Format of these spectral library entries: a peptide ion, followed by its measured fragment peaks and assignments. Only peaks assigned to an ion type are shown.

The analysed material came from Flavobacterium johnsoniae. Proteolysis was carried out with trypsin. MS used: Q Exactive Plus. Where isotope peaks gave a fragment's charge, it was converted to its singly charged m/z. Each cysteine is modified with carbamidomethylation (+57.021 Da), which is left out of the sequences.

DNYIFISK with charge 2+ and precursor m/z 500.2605
84.081 110 K-NH3 immonium
86.097 999 L/I immonium
88.040 98 a1
120.081 243 F immonium
129.102 228 y1-H2O
130.086 75 y1-NH3
136.075 356 Y immonium
147.113 180 y1
212.069 27 b2-H2O
213.051 32 b2-NH3
230.077 160 b2
233.163 35 int. IF-CO
234.145 141 y2
261.158 62 int. IF
347.229 50 y3
424.223 44 int. YIF
494.296 192 y4
607.376 54 y5
770.444 87 y6
Confidence: 99%

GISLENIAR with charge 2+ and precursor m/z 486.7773
143.118 478 a2
171.113 88 b2
173.128 128 int. IS-CO
201.124 105 int. IS
240.135 65 b3-H2O
258.144 57 b3
473.282 157 y4
602.324 394 y5
715.411 100 y6
802.441 999 y7
Confidence: 99%

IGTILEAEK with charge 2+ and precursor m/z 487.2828
74.061 45 T immonium
84.045 117 E-H2O immonium
84.082 146 K-NH3 immonium
86.097 999 L/I immonium
102.056 133 E immonium
129.103 313 y1-H2O
130.087 74 y1-NH3
143.118 60 a2
147.113 197 y1
171.113 93 b2
187.145 75 int. TI-CO
197.129 164 int. TI-H2O
215.139 27 int. TI
254.150 54 b3-H2O
272.162 42 b3
347.193 84 y3
458.227 22 y4-H2O
476.236 66 y4
589.320 232 y5
702.408 98 y6
803.450 85 y7
842.465 227 y8-H2O
860.475 278 y8
Confidence: 99%

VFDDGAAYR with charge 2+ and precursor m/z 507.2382
72.081 946 V immonium
120.081 999 F immonium
136.075 265 Y immonium
175.119 123 y1
219.149 592 a2
247.143 113 b2
409.221 78 y3
537.276 597 y5
652.302 250 y6
767.331 978 y7
914.384 353 y8
Confidence: 99%

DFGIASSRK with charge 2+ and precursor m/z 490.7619
84.081 969 K-NH3 immonium
86.097 531 L/I immonium
120.081 223 F immonium
129.102 800 y1-H2O
235.107 999 a2
263.103 295 b2
320.124 400 b3
477.275 165 y4
548.314 855 y5
661.388 90 y6
718.417 587 y7
980.519 230 prec
Confidence: 99%